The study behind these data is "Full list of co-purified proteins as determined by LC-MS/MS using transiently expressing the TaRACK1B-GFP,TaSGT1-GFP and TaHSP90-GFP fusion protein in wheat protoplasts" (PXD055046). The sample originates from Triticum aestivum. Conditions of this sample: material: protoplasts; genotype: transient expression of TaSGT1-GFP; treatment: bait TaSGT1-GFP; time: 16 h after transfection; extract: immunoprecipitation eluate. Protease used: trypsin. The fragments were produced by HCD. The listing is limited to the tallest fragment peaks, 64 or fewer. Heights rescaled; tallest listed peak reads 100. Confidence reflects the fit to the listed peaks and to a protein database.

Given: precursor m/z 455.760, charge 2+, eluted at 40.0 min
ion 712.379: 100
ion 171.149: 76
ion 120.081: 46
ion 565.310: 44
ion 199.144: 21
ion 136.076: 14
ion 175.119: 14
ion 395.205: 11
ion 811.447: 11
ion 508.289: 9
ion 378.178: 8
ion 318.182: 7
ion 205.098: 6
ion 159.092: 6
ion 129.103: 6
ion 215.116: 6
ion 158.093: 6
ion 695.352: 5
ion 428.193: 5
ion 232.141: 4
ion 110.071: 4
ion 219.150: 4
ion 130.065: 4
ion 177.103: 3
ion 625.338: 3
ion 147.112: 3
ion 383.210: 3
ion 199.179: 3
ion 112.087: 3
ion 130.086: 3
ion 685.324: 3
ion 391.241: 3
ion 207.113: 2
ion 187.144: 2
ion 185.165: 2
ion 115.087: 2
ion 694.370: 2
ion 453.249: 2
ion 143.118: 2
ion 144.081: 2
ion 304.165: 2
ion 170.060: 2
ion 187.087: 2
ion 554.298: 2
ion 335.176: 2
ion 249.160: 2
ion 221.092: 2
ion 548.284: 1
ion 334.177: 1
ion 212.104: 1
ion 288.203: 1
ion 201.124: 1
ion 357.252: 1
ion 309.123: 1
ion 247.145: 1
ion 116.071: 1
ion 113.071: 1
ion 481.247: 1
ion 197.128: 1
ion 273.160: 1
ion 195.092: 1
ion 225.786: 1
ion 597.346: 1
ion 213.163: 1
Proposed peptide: VVFGLYGR
Posterior probability: 0.99
Modified residues: none
Elemental formula: C44H67N11O10
Monoisotopic mass: 909.5072 Da
Cleavages seen: 7 of 7
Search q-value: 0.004
Stretches of unproven order: none
Peak assignments: y6 = 712.379, a2 = 171.149, immonium F = 120.081, y5 = 565.310, b2 = 199.144, immonium Y = 136.076, y1 = 175.119, y3 = 395.205, y7 = 811.447, y4 = 508.289, y3-NH3 = 378.178, int FGL = 318.182, int FG = 205.098, y2-NH3 = 215.116, y1-NH3 = 158.093, y6-NH3 = 695.352, y2 = 232.141, int VF-CO = 219.150, int FG-CO = 177.103, immonium R-NH3 = 112.087, int VFG = 304.165, int YG = 221.092, y5-NH3 = 548.284, int GLY = 334.177, int VF = 247.145, int FGLY = 481.247